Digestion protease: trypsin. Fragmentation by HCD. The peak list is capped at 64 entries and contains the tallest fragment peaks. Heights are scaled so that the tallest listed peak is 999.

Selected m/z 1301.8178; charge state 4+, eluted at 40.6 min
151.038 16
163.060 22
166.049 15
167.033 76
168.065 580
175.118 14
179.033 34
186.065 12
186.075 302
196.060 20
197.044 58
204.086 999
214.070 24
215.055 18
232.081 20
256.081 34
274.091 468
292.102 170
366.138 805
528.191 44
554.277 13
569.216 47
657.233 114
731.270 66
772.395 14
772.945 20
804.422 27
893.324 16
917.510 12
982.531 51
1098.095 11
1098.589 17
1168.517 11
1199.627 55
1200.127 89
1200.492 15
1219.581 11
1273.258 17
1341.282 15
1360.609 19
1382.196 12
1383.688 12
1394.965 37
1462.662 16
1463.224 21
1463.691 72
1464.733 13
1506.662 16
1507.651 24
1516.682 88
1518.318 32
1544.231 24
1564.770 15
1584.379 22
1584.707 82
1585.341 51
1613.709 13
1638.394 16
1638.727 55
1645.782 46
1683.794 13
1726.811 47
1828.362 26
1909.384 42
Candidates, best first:
* LGSFEGLVN(+3007.06)LTFIHLQHNR as its M+2 isotope: 90%
Chemical formula: C215H341N37O110
Calculated mass: 5201.2227 Da
Cleavages seen: 4 of 18
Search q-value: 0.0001
Measured neutral mass: 5203.242 Da (M+2 peak)
Residues the ladder does not order: L1-F12, H14-L15, Q16-N18
Identified fragments:
168.065 → oxonium HexNAc-2H2O
175.118 → y1
186.075 → oxonium HexNAc-H2O
204.086 → oxonium HexNAc
274.091 → oxonium NeuAc-H2O
292.102 → oxonium NeuAc
366.138 → oxonium HexHexNAc
528.191 → oxonium Hex2HexNAc
554.277 → y4
657.233 → oxonium HexHexNAcNeuAc
804.422 → y6
917.510 → y7
1098.095 → Y0++
1098.589 → Y0++ iso1
1199.627 → Y1++
1200.127 → Y1++ iso1
1382.196 → Y3++
1463.224 → Y4++
1544.231 → Y5++